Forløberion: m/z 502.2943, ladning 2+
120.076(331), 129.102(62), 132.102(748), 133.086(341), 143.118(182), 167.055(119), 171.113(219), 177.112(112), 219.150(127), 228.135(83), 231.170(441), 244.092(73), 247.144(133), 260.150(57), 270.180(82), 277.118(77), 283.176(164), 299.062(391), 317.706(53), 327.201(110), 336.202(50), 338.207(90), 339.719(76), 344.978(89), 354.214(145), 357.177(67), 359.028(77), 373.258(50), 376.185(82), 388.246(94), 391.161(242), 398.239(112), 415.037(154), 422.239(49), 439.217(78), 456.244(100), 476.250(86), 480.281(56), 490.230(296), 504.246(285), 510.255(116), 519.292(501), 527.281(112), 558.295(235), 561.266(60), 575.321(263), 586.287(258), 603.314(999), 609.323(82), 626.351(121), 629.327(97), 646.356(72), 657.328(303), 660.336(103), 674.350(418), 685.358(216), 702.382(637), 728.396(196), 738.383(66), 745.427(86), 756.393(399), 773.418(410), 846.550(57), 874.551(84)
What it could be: {"VFENIVAVL": 0.99}
PTMs: none; Theoretical neutral mass: 1002.5750 Da; Mass error: -0.9 ppm; Share of listed intensity explained: 50%; Bond coverage: 7 of 8; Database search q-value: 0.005; Protein match: TNF receptor-associated factor 1 (TRAF1, Q13077); Residues: 196-204; Measured neutral mass: 1002.574 Da
Ion assignments: b5 603.314; y1 132.102; b6 702.382; y2 231.170; b7 773.418; b7-NH3 756.393; b4 490.230; internal-FENI 504.246; a5 575.321; b5-NH3 586.287; internal-FEN 391.161; b6-NH3 685.358; b2 247.144; a2 219.150; internal-NIVA 398.239; internal-NIV 327.201; internal-ENIV 456.244; a7 745.427; b3 376.185; internal-VAV 270.180; internal-ENI 357.177

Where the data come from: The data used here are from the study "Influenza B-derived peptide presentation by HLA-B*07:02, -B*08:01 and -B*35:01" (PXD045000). The sample originates from Homo sapiens. Conditions of this sample: strain: C1R.B*07:02; material: B-lymphoblastoid cells; genotype: transfected with HLA-B*07:02; treatment: uninfected; extract: HLA class I peptides immunopurified with W6/32 antibody; fraction: pool 6. No protease digestion was performed before the peptides were measured. The instrument in this experiment was Q Exactive.